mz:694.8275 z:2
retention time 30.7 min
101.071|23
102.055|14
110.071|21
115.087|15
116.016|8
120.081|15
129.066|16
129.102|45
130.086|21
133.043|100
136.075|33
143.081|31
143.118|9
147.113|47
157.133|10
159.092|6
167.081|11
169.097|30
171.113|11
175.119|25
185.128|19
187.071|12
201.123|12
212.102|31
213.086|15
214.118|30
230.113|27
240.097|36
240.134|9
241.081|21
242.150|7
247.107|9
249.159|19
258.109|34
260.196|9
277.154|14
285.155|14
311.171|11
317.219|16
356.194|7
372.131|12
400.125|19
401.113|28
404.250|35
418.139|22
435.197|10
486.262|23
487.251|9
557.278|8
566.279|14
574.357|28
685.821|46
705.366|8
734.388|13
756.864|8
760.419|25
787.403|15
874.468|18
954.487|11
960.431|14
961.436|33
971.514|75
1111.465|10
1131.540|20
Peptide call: QEC[Carbamidomethyl]PNGEGISGLK (0.99)
PTMs: carbamidomethylation on C3
Cleavages seen: 9 of 12
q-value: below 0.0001
Explained peaks:
a1: 101.071
E immonium: 102.055
y1-H2O: 129.102
y1-NH3: 130.086
C(cam) immonium: 133.043
internal GI-CO: 143.118
y1: 147.113
internal GI: 171.113
internal GE: 187.071
internal IS: 201.123
internal PN: 212.102
a2: 230.113
b2-H2O: 240.097
b2-NH3: 241.081
b2: 258.109
y2: 260.196
y3: 317.219
internal C[Carbamidomethyl]PN: 372.131
b3-H2O: 400.125
b3-NH3: 401.113
y4: 404.250
b3: 418.139
y10^2: 486.262
y11-H2O^2: 557.278
y11^2: 566.279
y6: 574.357
parent-H2O^2: 685.821
y8: 760.419
y9: 874.468
y10-NH3: 954.487
y10: 971.514
y11: 1131.540

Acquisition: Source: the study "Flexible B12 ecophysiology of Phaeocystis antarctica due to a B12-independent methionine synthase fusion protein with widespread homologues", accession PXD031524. Organism: Phaeocystis antarctica. Protease used: trypsin. Source instrument: Q Exactive.